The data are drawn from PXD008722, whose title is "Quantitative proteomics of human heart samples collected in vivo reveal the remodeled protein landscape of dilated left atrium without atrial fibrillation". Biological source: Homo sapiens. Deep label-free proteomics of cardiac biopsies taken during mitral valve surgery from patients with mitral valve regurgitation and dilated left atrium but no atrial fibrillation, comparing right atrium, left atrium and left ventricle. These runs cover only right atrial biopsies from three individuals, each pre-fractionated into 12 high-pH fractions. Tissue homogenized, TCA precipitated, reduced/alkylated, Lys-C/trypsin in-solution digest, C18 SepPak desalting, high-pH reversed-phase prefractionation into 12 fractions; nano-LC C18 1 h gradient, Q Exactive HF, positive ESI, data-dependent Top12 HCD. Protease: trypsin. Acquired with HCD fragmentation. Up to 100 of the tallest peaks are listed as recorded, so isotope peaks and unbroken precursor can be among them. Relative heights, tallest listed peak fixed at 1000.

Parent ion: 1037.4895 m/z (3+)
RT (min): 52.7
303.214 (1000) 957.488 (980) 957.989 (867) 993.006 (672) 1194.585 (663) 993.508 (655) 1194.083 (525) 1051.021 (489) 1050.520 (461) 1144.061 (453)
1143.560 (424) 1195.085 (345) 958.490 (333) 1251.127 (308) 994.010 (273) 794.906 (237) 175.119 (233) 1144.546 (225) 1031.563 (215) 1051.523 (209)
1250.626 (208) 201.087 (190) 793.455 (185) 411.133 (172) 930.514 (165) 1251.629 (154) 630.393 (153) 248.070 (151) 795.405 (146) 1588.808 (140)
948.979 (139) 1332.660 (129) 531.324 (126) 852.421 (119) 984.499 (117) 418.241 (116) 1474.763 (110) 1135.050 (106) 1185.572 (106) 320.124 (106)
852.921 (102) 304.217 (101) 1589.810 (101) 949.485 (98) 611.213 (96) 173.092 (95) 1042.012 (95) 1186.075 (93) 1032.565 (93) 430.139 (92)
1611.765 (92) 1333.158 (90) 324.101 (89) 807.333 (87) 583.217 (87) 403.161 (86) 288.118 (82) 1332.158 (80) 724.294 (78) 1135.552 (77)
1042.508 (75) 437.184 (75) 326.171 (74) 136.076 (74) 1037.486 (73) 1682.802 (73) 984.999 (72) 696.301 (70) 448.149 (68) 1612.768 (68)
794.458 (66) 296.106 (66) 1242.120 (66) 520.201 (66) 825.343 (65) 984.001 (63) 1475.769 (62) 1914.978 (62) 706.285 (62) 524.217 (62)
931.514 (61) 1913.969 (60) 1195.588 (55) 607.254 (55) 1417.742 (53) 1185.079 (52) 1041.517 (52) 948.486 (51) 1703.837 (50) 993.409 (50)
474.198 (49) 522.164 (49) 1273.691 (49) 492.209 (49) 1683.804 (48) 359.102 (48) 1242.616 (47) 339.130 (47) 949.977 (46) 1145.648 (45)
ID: AESC(+57.02)YLTWDAPLDNGGSEITHYVIDKR
Chance of being right: 99%
Calculated mass: 3109.4451 Da | Error: +0.5 ppm | Intensity explained: 94% | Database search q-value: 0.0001 | From protein: Titin (TTN, Q8WZ42) | Position in protein: 16438-16464 | Measured neutral mass: 3109.447 Da
Fragment ions: 303.214 (y2+), 957.488 (y17++), 957.989 (y17++ isotope), 993.006 (y18++), 1194.585 (y21++ isotope), 993.508 (y18++ isotope), 1194.083 (y21++), 1051.021 (y19++ isotope), 1050.520 (y19++), 1144.061 (y20++ isotope), 1143.560 (y20++), 1195.085 (y21++ 2nd isotope), 958.490 (y17++ 2nd isotope), 1251.127 (y22++ isotope), 994.010 (y18++ 2nd isotope), 794.906 (y14++), 175.119 (y1+), 1031.563 (y8+), 1051.523 (y19++ 2nd isotope), 1250.626 (y22++), 201.087 (b2+), 793.455 (y6+), 411.133 (int. SC(+57.02)Y), 930.514 (y7+), 1251.629 (y22++ 2nd isotope), 630.393 (y5+), 248.070 (int. SC(+57.02)), 795.405 (y14++ isotope), 1588.808 (y14+), 948.979 (y17-NH3++), 1332.660 (y23++ isotope), 531.324 (y4+), 852.421 (y15++), 984.499 (y18-NH3++), 418.241 (y3+), 1474.763 (y13+), 1135.050 (y20-NH3++), 1185.572 (y21-NH3++), 852.921 (y15++ isotope), 304.217 (y2+ isotope), 1589.810 (y14+ isotope), 949.485 (y17-NH3++ isotope), 611.213 (b5+), 173.092 (a2+), 1042.012 (y19-NH3++), 1186.075 (y21-NH3++ isotope), 1032.565 (y8+ isotope), 430.139 (b4-H2O+), 1333.158 (y23++ 2nd isotope), 324.101 (int. C(+57.02)Y), 807.333 (b7-H2O+), 583.217 (a5+), 403.161 (int. TWD), 288.118 (b3+), 1332.158 (y23++), 724.294 (b6+), 1135.552 (y20-NH3++ isotope), 1042.508 (y19-NH3++ isotope), 437.184 (int. C(+57.02)YL), 326.171 (int. PLD), 136.076 (immonium Y), 1037.486 (parent+++), 984.999 (y18-NH3++ isotope), 696.301 (a6+), 448.149 (b4+), 794.458 (y6+ isotope), 296.106 (int. C(+57.02)Y-CO), 1242.120 (y22-NH3++), 825.343 (b7+), 984.001 (y18-H2O++), 1475.769 (y13+ isotope), 1914.978 (y17+ isotope), 706.285 (b6-H2O+), 524.217 (int. SC(+57.02)YL), 931.514 (y7+ isotope), 1913.969 (y17+), 1195.588 (y21++ 3rd isotope), 1417.742 (y12+), 1185.079 (y21-H2O++), 1041.517 (y19-H2O++), 948.486 (y17-H2O++), 1703.837 (y15+), 993.409 (b8-H2O+), 474.198 (int. TWDA), 1273.691 (y10+), 1242.616 (y22-NH3++ isotope)